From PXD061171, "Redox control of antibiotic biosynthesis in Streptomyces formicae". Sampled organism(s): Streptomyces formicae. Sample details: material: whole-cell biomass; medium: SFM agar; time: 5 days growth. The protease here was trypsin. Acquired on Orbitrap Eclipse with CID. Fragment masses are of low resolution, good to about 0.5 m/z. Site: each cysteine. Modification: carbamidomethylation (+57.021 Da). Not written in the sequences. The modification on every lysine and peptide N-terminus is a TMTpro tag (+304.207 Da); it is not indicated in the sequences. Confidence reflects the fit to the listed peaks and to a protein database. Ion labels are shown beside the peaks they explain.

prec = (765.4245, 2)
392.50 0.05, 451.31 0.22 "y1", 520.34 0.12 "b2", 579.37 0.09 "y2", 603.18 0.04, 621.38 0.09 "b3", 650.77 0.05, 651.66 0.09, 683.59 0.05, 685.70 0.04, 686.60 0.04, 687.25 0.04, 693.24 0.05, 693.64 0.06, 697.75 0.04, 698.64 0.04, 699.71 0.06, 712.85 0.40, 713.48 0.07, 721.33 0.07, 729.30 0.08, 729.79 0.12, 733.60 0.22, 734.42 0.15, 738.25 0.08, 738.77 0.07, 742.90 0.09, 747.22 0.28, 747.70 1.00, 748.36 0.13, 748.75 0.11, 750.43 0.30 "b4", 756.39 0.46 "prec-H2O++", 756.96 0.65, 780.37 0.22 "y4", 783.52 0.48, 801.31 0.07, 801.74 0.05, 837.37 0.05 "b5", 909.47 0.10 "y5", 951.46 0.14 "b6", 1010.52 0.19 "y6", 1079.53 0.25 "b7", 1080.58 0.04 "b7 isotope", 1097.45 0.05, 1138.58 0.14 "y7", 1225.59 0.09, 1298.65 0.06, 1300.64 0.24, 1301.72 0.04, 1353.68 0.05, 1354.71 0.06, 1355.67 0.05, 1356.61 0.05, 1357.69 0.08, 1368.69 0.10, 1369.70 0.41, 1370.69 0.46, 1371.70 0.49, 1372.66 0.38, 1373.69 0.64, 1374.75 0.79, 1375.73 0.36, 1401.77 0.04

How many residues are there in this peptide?
The peptide is 8 residues long.

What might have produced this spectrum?
1) SQTESNQK (firm, 99%)

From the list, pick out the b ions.
b2, b3, b4, b5, b6 and b7.

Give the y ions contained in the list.
y1, y2, y4, y5, y6 and y7.